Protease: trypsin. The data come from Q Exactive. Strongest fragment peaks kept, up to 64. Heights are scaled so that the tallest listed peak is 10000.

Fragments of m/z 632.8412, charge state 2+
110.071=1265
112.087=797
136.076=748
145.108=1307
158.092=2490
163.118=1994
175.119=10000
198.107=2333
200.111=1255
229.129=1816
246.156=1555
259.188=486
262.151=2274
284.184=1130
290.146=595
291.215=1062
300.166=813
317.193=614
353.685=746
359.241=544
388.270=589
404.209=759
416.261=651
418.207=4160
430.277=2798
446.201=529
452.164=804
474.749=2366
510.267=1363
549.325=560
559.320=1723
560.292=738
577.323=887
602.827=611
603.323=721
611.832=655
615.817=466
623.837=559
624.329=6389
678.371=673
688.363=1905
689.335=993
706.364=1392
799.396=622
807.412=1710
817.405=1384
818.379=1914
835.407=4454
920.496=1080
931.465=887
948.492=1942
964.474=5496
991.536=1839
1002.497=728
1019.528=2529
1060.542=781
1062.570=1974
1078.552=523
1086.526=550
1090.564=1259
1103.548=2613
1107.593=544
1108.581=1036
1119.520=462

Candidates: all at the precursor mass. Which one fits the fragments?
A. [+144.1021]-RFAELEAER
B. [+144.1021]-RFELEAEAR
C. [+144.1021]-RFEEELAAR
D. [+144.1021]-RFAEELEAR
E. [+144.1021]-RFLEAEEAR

[+144.1021]-RFEEELAAR, choice C. Matching the b and y ions to the spectrum gives 4 for A, 9 for B, 18 for C, 7 for D and 7 for E.

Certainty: 99%
Peak identities:
175.119 → y1
624.329 → parent-NH3^2+
964.474 → y8
835.407 → b5
418.207 → b5^2+
430.277 → y4
1019.528 → b7
158.092 → y1-NH3
474.749 → b6^2+
1062.570 → a8
948.492 → b6
818.379 → b5-NH3
688.363 → y6
991.536 → a7
229.129 → y2-NH3
559.320 → y5
807.412 → a5
246.156 → y2
706.364 → b4
817.405 → y7
510.267 → b7^2+
145.108 → whole tag
1090.564 → b8
920.496 → a6
689.335 → b4-NH3
577.323 → b3
931.465 → b6-NH3
300.166 → y3-NH3
112.087 → imm(R-NH3)
353.685 → b4^2+
560.292 → b3-NH3
1002.497 → b7-NH3
678.371 → a4
799.396 → y7-H2O
317.193 → y3
549.325 → a3
623.837 → parent-H2O^2+